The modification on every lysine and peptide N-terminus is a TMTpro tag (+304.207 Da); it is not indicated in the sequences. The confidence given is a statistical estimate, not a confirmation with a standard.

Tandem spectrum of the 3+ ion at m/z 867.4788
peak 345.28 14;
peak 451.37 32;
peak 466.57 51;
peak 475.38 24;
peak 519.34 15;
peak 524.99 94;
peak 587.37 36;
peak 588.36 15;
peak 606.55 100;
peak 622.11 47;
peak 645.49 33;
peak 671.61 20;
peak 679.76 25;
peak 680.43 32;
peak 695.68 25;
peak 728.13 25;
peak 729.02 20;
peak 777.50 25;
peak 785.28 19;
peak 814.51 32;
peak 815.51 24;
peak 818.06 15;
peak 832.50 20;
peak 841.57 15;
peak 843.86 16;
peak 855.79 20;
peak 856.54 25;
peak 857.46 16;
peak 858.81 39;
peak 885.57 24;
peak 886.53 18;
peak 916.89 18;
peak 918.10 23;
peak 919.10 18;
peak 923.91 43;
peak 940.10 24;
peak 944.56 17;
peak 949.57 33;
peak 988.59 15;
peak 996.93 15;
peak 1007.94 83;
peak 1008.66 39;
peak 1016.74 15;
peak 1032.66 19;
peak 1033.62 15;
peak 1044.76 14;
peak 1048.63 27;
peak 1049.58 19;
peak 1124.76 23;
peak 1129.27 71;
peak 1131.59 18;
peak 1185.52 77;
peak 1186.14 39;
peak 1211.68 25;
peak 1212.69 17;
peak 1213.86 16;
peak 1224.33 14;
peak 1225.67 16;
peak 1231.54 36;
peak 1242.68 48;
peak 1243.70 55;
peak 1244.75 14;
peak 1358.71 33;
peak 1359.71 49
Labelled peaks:
ion	m/z
y3	345.28
b2	519.34
y5	587.37
y11++	622.11
y12++	695.68
b11++	785.28
y7	814.51
b5-H2O	832.50
b12++	858.81
y8	885.57
b6	949.57
b15++	1007.94
y9	1032.66
y9 iso1	1033.62
b7	1048.63
b7 iso1	1049.58
b18++	1185.52
b8	1211.68
b8 iso1	1212.69
y11-NH3	1225.67
y11	1242.68
b9	1358.71
Call: DVPFSVVYFPLFANLNQLGR [99%]
PTMs: only the fixed ones
Formula: C118[13C]7H187N27[15N]2O31
Precursor mass error: +0.9 ppm
Intensity explained: 36%
Cleavages seen: 11 of 19
Taxon: Homo sapiens
Neutral mass: 2599.415 Da
Stretches of unproven order: D1-V2, P3-V6, P10-L11, N14-L15, N16-Q17, G19-R20

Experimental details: The sample analysed here came from Homo sapiens. HEK293T cells were subjected to Torin1 treatment or withdrawal of single amino acids, and newly synthesized proteins were labelled with azidohomoalanine, enriched on streptavidin and quantified by TMTpro 16plex. The sample: strain: HEK293T; material: cultured cells; extract: AHA-labelled newly synthesized proteins, streptavidin enrichment. Digestion of the proteins employed trypsin. The spectra come from Orbitrap Fusion Lumos, and fragmentation was by CID. Fragments were measured at unit resolution, so match them within 0.5 m/z.